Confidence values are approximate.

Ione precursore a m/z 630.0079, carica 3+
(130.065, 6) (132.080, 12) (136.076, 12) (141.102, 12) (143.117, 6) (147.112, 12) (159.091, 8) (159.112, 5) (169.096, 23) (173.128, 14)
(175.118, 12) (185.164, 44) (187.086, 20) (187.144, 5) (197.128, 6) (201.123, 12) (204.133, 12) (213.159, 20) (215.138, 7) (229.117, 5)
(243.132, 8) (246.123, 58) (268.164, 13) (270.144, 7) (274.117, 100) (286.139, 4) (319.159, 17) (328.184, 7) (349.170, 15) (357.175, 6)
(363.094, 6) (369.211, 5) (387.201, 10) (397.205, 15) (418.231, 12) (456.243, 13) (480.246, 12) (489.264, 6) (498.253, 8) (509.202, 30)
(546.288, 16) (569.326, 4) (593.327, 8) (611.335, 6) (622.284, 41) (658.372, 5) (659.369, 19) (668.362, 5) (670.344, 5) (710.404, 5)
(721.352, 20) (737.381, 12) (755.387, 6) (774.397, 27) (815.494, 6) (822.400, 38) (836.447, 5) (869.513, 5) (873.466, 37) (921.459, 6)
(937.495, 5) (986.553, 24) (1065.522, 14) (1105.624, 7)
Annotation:
185.164: a2
622.284: y5
822.400: y7
509.202: y4
721.352: y6
213.159: b2
349.170: y3
397.205: internal PAVE
1065.522: y10
268.164: internal PAV
147.112: y1
498.253: internal PAVET
611.335: internal PAVETL
921.459: y8
363.094: internal C[+57.0215]SD
710.404: b7
Top hit: VLPAVETLGSVTVIC[+57.0215]SDK (confidence 0.99)
Mods: carbamidomethylation on C15
Monoisotopic mass: 1887.0023 Da
Precursor mass error: -0.2 ppm
Precursor neutral mass: 1887.002 Da
Order taken from the database: V1-L2, P3-T7, G9-S10, S16-D17

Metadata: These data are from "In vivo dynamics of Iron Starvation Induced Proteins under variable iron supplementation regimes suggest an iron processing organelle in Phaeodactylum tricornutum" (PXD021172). Biological source: Phaeodactylum tricornutum. Sample conditions: material: cells. The proteins underwent trypsin digestion. The peptides were measured on Q Exactive Plus.